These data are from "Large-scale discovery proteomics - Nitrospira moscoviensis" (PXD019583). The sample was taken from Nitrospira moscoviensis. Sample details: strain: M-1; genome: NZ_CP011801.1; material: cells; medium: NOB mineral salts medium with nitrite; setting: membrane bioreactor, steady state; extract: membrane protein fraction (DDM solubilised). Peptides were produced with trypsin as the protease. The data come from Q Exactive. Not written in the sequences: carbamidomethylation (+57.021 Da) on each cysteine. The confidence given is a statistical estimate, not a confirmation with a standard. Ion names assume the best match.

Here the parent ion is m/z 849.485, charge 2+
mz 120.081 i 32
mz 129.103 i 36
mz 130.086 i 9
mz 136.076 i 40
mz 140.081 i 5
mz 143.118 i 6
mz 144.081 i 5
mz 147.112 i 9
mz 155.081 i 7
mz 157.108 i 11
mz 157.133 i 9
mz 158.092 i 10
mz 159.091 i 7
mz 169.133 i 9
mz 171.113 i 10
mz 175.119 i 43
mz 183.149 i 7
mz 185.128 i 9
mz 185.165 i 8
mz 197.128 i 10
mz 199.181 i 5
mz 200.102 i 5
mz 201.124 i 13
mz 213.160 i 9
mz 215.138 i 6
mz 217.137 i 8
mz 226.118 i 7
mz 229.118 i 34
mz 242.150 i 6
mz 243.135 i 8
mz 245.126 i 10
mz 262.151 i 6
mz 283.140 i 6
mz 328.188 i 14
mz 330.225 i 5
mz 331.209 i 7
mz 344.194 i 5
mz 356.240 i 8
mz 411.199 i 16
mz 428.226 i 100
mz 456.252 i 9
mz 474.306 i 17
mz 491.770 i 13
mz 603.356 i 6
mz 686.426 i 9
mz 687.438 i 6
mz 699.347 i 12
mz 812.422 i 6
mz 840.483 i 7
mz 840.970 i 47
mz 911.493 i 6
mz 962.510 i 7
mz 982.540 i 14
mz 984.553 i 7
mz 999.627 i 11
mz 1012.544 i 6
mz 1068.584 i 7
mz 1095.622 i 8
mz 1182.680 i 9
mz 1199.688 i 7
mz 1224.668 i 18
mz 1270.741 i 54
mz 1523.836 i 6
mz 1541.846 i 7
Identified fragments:
b4+	428.23
y12+	1270.74
parent-NH3++	840.97
y1+	175.12
b12+	1224.67
y4+	474.31
b4-NH3+	411.20
b10+	982.54
b10++	491.77
b7+	699.35
y1-H2O+	157.11
y9+	999.63
y2-NH3+	245.13
internal-VA	171.11
y1-NH3+	158.09
b9++	456.25
y11-NH3+	1182.68
internal-AI	185.13
internal-AI-CO	157.13
internal-LV	213.16
b11+	1095.62
internal-LV-CO	185.17
internal-EL	243.14
y15+	1541.85
parent-H2O++	840.48
y11+	1199.69
b9+	911.49
y5+	603.36
b15+	1523.84
y2+	262.15
b8+	812.42
internal-VA-CO	143.12
internal-EL-CO	215.14
y3-NH3+	344.19
Best candidate: RVGDAAELVAIELVSR
Estimated probability: 0.99
Molecular formula: C73H128N22O24 | Cleavages seen: 11 of 15 | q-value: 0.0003 | From protein: Large ribosomal subunit protein bL17 (rplQ, A0A0K2GAN0) | Protein's organism: Nitrospira moscoviensis | Neutral mass: 1696.955 Da